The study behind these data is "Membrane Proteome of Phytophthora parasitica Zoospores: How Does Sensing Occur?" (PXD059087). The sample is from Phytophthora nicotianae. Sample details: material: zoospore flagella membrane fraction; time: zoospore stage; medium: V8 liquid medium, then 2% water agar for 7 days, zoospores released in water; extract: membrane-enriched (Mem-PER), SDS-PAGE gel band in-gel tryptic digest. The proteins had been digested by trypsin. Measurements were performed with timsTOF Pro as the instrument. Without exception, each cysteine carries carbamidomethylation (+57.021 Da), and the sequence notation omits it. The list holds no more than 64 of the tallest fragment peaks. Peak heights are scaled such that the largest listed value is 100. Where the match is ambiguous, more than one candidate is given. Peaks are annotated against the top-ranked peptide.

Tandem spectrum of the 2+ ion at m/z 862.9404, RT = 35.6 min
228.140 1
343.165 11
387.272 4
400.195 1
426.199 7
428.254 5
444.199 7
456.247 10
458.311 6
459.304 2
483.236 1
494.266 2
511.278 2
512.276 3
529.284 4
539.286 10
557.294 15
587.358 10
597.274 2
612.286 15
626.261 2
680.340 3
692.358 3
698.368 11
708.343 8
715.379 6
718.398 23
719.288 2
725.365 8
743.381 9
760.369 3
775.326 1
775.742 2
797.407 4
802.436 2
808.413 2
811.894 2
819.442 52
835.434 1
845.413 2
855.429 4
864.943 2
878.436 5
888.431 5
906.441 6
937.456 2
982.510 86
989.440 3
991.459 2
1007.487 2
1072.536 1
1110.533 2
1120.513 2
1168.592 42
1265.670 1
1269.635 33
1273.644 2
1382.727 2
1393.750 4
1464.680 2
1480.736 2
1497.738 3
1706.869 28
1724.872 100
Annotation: {"parent": 1724.87, "y8": 982.51, "y7": 819.44, "y9": 1168.59, "y10": 1269.64, "y6": 718.40, "b5": 557.29, "b3": 343.17, "y5": 587.36, "b5-H2O": 539.29, "b4": 456.25, "b6": 743.38, "b6-H2O": 725.37, "y4": 458.31, "a6": 715.38, "b7": 906.44, "a4": 428.25, "b7-H2O": 888.43, "y3": 387.27, "y13-H2O^2": 797.41, "y12": 1497.74, "y12-NH3": 1480.74, "b8": 1007.49, "y11": 1382.73, "b9-H2O": 1120.51, "y8-NH3^2": 483.24, "b2": 228.14}
Shortlist:
#1 LNDLTWYTMEALVR, 99%
Chemical formula: C78H121N19O23S; Cleavages seen: 10 of 13; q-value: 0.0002